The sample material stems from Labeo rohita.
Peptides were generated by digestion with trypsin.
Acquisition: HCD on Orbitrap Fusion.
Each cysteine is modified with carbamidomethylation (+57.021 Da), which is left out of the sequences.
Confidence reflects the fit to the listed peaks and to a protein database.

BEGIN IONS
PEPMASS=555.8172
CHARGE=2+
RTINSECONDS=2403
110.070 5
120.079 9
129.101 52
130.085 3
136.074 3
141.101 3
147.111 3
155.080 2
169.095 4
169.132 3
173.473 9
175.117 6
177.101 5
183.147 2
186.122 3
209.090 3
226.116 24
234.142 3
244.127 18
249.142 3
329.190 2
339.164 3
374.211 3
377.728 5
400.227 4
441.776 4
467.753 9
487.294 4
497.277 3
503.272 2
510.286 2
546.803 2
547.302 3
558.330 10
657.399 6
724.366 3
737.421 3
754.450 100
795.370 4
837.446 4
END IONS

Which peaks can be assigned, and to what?
y1 (175.117) | y3 (374.211) | y4 (487.294) | y5 (558.330) | y6 (657.399) | y7 (754.450) | y7 2+ (377.728) | y8 2+ (441.776) | b3-H2O (339.164) | parent-H2O 2+ (546.803) | parent-NH3 2+ (547.302) | internal DK (244.127)

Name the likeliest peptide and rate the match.
- [Acetyl]-ADKPVALAQR	99%

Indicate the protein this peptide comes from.
ATP synthase subunit mitochondrial-like protein (ROHU_013509, A0A498M8D4), residues 2 to 11.

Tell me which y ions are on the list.
y1, y3, y4, y5, y6, y7 and y8.

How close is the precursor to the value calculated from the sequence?
Against the calculated m/z of 555.8169, the error is +0.5 ppm.